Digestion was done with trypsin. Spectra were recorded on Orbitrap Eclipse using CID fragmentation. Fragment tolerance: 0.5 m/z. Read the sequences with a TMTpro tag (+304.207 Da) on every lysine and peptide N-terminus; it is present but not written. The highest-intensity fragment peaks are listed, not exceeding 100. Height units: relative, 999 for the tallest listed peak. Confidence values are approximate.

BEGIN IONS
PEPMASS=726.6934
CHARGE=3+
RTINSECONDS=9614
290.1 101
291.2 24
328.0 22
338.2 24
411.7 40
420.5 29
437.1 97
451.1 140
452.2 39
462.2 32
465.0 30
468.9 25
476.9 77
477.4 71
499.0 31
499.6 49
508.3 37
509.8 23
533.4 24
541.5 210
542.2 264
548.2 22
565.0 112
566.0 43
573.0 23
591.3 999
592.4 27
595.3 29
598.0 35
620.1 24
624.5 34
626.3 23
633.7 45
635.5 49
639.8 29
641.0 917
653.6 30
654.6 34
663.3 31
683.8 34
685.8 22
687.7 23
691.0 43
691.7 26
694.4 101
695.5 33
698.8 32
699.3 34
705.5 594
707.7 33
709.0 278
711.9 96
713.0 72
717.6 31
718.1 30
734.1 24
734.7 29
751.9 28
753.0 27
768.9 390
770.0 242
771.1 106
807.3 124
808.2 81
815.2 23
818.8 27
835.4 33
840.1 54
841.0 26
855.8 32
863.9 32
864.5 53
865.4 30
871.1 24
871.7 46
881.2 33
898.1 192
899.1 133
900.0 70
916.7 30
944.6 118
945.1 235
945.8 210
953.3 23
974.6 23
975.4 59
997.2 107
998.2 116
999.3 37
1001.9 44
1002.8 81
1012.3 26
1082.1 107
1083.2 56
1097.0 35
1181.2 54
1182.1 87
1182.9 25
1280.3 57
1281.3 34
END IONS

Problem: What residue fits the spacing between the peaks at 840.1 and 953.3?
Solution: Subtraction gives 113.2, which matches the residue mass of leucine or isoleucine (L/I) (113.1).

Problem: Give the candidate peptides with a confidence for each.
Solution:
* GFTTELEVVEGM[Oxidation]QFDR	99%

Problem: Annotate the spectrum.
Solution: 290.1 (y2); 437.1 (y3); 499.0 (y8²⁺); 565.0 (y4); 566.0 (y4 iso1); 591.3 (b8²⁺); 641.0 (b9²⁺); 705.5 (b10²⁺); 711.9 (y5); 768.9 (y6); 770.0 (y6 iso1); 807.3 (b12²⁺); 840.1 (b5); 841.0 (b5 iso1); 898.1 (y7); 899.1 (y7 iso1); 945.1 (b14²⁺); 953.3 (b6); 997.2 (y8); 1002.8 (b15²⁺); 1082.1 (b7); 1083.2 (b7 iso1)

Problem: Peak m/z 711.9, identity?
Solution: The peak at m/z 711.9 comes from y5, that is, the last 5 residues (MQFDR), charge 1+.

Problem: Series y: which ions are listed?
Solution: y2, y3, y4, y5, y6, y7 and y8.

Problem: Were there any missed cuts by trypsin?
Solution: There are none.

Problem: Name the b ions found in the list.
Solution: b5, b6, b7, b8, b9, b10, b12, b14 and b15.